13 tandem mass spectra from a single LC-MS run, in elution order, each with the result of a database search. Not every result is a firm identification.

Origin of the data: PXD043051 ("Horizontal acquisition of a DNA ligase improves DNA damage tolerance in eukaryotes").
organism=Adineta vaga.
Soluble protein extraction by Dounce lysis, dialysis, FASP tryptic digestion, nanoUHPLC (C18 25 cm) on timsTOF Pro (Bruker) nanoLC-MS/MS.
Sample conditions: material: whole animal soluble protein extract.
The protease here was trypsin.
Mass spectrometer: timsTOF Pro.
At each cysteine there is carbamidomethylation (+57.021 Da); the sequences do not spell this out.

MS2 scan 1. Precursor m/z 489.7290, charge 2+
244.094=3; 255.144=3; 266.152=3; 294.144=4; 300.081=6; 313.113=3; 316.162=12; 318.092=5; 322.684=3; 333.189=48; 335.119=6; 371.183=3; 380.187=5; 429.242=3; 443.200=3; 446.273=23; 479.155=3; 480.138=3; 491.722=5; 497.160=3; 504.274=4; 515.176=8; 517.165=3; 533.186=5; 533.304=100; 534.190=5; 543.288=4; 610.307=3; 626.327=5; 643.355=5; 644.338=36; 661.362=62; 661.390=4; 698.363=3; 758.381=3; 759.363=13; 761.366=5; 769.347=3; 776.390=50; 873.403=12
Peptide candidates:
1) DSN[Deamidated]QSIGTR [very strong]
Residues whose order the peaks leave open: D1-S2, G7-R9
Fragment matches: {"244.094": "int. N[Deamidated]Q", "300.081": "b3-H2O", "316.162": "y3-NH3", "318.092": "b3", "333.189": "y3", "380.187": "y7-NH3^2", "429.242": "y4-NH3", "446.273": "y4", "515.176": "b5-H2O", "533.186": "b5", "533.304": "y5", "643.355": "y6-H2O", "644.338": "y6-NH3", "661.362": "y6", "758.381": "y7-H2O", "759.363": "y7-NH3", "776.390": "y7"}

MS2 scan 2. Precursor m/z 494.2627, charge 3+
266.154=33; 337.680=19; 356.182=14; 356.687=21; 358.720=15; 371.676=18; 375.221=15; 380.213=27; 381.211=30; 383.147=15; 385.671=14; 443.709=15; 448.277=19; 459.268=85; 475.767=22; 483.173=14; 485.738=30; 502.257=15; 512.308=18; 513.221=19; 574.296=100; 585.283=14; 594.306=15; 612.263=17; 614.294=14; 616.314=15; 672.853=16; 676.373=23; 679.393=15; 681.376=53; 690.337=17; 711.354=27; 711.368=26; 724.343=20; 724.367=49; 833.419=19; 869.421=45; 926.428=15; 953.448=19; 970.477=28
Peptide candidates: unidentified

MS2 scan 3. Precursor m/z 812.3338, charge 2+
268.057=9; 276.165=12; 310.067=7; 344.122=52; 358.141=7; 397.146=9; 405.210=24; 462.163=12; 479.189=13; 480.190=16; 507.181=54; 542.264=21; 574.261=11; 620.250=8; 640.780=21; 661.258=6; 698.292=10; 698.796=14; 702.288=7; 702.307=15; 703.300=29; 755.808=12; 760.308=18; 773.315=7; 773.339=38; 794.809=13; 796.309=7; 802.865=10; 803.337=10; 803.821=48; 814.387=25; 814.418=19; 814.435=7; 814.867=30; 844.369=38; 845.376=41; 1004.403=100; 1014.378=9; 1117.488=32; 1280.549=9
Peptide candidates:
1) NNDYLCAACHETR [very strong]
Residues whose order the peaks leave open: T12-R13
Fragment matches: {"276.165": "y2", "344.122": "b3", "405.210": "y3", "479.189": "a4", "507.181": "b4", "542.264": "y4", "640.780": "y10^2", "698.292": "y11^2", "698.796": "y11^2 iso1", "702.307": "y5", "773.339": "y6", "803.337": "precursor-H2O^2", "803.821": "precursor-NH3^2", "844.369": "y7", "845.376": "y7 iso1", "1004.403": "y8", "1117.488": "y9", "1280.549": "y10"}

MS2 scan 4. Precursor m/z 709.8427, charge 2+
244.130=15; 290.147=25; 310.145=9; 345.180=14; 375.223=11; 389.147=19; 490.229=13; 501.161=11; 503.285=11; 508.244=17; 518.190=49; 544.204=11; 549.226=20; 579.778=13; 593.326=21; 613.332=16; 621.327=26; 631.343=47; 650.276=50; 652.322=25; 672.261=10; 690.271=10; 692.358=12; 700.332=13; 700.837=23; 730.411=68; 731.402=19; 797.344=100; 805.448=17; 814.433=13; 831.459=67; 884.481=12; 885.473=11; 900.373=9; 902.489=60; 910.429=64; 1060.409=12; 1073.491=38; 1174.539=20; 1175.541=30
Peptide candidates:
1) DKTYIFTGSDDR with an M+1 precursor [strong]
Residues whose order the peaks leave open: D1-K2, G8-D10, D11-R12
Fragment matches: {"244.130": "b2", "290.147": "y2", "345.180": "b3", "490.229": "b4-H2O", "508.244": "b4", "549.226": "y5", "621.327": "b5", "650.276": "y6", "700.332": "precursor-H2O^2", "700.837": "precursor-H2O^2 iso1", "797.344": "y7", "910.429": "y8", "1073.491": "y9", "1174.539": "y10", "1175.541": "y10 iso1"}

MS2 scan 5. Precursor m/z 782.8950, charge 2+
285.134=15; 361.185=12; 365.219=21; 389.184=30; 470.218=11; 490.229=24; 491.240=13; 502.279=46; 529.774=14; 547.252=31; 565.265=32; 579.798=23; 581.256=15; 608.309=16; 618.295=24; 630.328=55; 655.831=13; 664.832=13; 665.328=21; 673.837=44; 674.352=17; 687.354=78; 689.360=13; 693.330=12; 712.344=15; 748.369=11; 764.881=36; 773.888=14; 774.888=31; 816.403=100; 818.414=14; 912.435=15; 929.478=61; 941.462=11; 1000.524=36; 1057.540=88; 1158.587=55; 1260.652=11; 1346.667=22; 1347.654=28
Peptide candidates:
1) AFSTTGALEGQHFAK [very strong]
Residues whose order the peaks leave open: A1-F2, S3-T4, A14-K15
Fragment matches: {"285.134": "int. HF", "365.219": "y3", "389.184": "b4-H2O", "490.229": "b5-H2O", "502.279": "y4", "547.252": "b6-H2O", "565.265": "b6", "579.798": "y11^2", "618.295": "b7-H2O", "630.328": "y5", "664.832": "y13-H2O^2", "665.328": "y13-NH3^2", "673.837": "y13^2", "687.354": "y6", "773.888": "precursor-H2O^2", "816.403": "y7", "929.478": "y8", "1000.524": "y9", "1057.540": "y10", "1158.587": "y11", "1346.667": "y13", "1347.654": "b13"}

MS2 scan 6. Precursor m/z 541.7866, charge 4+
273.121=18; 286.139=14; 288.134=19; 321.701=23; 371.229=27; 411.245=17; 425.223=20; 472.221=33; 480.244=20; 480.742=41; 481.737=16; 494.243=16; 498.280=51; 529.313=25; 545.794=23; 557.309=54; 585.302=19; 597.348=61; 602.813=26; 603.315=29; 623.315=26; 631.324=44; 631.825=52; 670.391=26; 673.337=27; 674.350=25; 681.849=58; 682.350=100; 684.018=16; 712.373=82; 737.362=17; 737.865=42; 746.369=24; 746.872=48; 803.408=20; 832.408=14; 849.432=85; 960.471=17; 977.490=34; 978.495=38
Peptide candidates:
1) LKEWLETGDIQHDVSHVR with an M+2 precursor [very strong]
Residues whose order the peaks leave open: L1-E3, H16-R18
Fragment matches: {"286.139": "int. GDI", "371.229": "b3", "411.245": "y3", "425.223": "y7^2", "480.244": "y8-H2O^2", "480.742": "y8-NH3^2", "498.280": "y4", "529.313": "a4", "545.794": "y9^2", "557.309": "b4", "597.348": "y5", "603.315": "y10^2", "631.825": "y11^2", "670.391": "b5", "673.337": "y12-H2O^2", "682.350": "y12^2", "712.373": "y6", "737.865": "y13-H2O^2", "746.872": "y13^2", "803.408": "y14^2", "832.408": "y7-NH3", "849.432": "y7", "960.471": "y8-NH3", "977.490": "y8", "978.495": "y8 iso1"}

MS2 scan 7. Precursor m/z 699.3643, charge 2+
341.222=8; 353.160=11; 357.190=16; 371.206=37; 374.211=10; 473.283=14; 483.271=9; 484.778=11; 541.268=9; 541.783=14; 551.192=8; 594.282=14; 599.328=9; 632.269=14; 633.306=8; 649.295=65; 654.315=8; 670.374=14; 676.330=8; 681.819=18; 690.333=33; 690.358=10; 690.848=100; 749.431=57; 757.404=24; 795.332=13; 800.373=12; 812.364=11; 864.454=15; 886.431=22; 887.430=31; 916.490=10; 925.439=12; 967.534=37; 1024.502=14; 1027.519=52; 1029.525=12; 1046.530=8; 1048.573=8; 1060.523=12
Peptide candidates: unknown

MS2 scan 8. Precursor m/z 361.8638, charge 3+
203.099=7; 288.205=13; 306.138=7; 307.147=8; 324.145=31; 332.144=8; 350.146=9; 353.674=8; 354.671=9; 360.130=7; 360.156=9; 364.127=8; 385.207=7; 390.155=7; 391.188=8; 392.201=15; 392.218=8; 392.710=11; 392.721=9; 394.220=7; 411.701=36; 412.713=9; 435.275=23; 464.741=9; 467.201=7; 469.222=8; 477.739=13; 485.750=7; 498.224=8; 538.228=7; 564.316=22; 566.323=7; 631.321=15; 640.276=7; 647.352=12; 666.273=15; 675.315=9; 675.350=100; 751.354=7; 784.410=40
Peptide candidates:
1) LWHT[Dehydrated]EFLR [strong]
Residues whose order the peaks leave open: L7-R8
Fragment matches: {"288.205": "y2", "350.146": "int. HT[Dehydrated]E", "360.156": "int. T[Dehydrated]EF", "392.710": "y6^2", "435.275": "y3", "485.750": "y7^2", "564.316": "y4", "647.352": "y5", "784.410": "y6"}

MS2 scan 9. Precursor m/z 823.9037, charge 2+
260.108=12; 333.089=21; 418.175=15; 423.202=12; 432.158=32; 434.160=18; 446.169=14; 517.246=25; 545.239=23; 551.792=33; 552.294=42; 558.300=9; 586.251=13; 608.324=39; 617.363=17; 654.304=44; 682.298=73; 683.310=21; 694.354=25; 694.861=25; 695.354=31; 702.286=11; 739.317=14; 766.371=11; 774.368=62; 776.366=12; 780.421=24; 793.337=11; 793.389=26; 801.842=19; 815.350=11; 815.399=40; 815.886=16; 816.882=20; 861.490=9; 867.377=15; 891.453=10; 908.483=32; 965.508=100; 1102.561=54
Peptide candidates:
1) ICGDVHGQYTDLLR [weak]
Fragment matches: {"333.089": "int. CGD", "418.175": "a4", "446.169": "b4", "517.246": "a5", "545.239": "b5", "551.792": "y9^2", "552.294": "y9^2 iso1", "617.363": "y5", "654.304": "a6", "682.298": "b6", "739.317": "b7", "780.421": "y6", "867.377": "b8", "891.453": "y7-NH3", "908.483": "y7", "965.508": "y8", "1102.561": "y9"}

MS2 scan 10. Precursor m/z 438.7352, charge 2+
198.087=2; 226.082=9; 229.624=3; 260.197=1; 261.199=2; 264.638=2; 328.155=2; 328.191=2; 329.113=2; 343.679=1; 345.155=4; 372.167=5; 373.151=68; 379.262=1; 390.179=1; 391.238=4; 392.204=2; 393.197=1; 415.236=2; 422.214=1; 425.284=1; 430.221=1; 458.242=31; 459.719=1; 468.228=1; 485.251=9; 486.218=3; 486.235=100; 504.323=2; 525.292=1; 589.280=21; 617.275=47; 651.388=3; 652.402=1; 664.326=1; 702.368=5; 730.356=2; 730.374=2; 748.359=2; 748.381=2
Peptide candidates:
1) QD[Dehydrated]FIMIK [strong]
Residues whose order the peaks leave open: Q1-D2
Fragment matches: {"198.087": "a2", "226.082": "b2", "260.197": "y2", "345.155": "a3", "373.151": "b3", "391.238": "y3", "430.221": "precursor-NH3^2", "458.242": "a4", "468.228": "b4-H2O", "486.235": "b4", "504.323": "y4", "589.280": "a5", "617.275": "b5", "651.388": "y5", "702.368": "a6", "730.356": "b6"}

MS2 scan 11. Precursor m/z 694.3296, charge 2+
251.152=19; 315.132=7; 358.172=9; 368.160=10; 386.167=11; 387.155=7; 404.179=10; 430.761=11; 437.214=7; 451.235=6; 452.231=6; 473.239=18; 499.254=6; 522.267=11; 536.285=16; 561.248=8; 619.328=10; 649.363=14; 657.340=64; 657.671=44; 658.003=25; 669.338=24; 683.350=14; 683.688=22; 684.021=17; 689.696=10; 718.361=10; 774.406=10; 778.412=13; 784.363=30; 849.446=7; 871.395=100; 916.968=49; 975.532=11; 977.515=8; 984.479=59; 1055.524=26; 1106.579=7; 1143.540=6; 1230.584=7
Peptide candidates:
1) GTSSALSDFGFE[Methyl]R [moderate]
2) GTSSALSDFGFER[Methyl] [very weak]
Same sequence; the site is what is uncertain.
Fragment matches, assuming the first: {"315.132": "b4-H2O", "386.167": "b5-H2O", "404.179": "b5", "499.254": "b6-H2O", "522.267": "y4", "669.338": "y5", "784.363": "y6", "871.395": "y7", "984.479": "y8", "1055.524": "y9"}

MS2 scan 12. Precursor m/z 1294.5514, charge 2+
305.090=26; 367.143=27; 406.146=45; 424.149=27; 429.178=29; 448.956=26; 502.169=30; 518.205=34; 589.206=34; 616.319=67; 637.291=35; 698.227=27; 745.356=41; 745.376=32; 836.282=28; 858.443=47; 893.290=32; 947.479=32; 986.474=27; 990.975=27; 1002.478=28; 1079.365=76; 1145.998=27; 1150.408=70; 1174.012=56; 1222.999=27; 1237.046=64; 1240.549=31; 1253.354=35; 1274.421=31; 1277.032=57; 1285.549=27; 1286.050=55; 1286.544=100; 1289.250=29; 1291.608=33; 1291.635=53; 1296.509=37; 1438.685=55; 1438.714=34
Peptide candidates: unknown

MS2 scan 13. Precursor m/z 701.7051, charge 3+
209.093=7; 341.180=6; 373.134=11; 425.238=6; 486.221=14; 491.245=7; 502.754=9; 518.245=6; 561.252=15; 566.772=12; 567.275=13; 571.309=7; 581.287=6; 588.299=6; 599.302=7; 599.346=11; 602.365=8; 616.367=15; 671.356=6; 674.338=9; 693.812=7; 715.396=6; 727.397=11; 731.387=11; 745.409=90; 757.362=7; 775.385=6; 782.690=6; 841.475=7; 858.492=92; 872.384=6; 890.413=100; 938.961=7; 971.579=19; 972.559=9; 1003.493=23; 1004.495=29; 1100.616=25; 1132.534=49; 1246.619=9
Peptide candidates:
1) KSE[Methyl]SDLTDIEILEQDLIK [weak]
2) KSESD[Methyl]LTDIEILEQDLIK [very weak]
3) K[Methyl]SESDLTDIEILEQDLIK [very weak]
Same sequence; the site is what is uncertain.
Fragment matches, assuming the first: {"341.180": "b3-H2O", "373.134": "int. EQD", "486.221": "int. LEQD", "561.252": "b5", "566.772": "b10^2", "567.275": "b10^2 iso1", "599.346": "y5-NH3", "616.367": "y5", "674.338": "b6", "715.396": "y12^2", "727.397": "y6-H2O", "745.409": "y6", "775.385": "b7", "841.475": "y7-NH3", "858.492": "y7", "890.413": "b8", "971.579": "y8", "1003.493": "b9", "1004.495": "b9 iso1", "1100.616": "y9", "1132.534": "b10"}